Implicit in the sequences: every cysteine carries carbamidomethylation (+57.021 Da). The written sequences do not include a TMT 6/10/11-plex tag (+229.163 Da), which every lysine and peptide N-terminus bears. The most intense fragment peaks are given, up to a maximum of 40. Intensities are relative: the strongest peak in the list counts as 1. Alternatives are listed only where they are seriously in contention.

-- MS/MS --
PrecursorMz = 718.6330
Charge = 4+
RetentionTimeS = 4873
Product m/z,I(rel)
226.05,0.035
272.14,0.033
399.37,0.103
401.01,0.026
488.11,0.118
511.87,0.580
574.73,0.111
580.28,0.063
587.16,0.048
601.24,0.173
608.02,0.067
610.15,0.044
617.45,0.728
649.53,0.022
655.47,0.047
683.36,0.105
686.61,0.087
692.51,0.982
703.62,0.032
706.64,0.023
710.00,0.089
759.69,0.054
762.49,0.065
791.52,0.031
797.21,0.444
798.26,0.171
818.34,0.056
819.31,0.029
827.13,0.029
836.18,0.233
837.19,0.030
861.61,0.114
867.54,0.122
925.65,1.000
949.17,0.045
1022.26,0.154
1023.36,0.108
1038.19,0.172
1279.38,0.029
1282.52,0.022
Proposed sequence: LGHSPPHVQFTYQQPQPLSVEPR (good)
Formula: C128[13C]4H200N35[15N]O36
Monoisotopic mass: 2870.5031 Da
Precursor error: -0.1 ppm
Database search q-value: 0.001
From protein: Plexin-B2 (Plxnb2, B2RXS4)
Species: Mus musculus
Observed mass: 2870.503 Da
Peak labels: 272.14 [y2] | 401.01 [y3] | 587.16 [y5] | 399.37 [y7²⁺] | 1022.26 [y9] | 511.87 [y9²⁺] | 818.34 [b6] | 861.61 [b13²⁺] | 574.73 [b13³⁺] | 925.65 [b14²⁺] | 617.45 [b14³⁺] | 1038.19 [b16²⁺] | 692.51 [b16³⁺] | 791.52 [b19³⁺] | 867.54 [b21³⁺] | 683.36 [y6-NH3] | 836.18 [y14-H2O²⁺] | 686.61 [b16-H2O³⁺ or b16-NH3³⁺] | 797.21 [y7 or b12²⁺] | 819.31 [b6 M+1] | 1023.36 [y9 M+1]

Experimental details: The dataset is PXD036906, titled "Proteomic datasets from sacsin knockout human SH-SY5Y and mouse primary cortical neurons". organism=Mus musculus. The sample was digested using trypsin. The peptide ions were fragmented by CID. Low-resolution MS/MS; allow 0.5 m/z on fragment masses.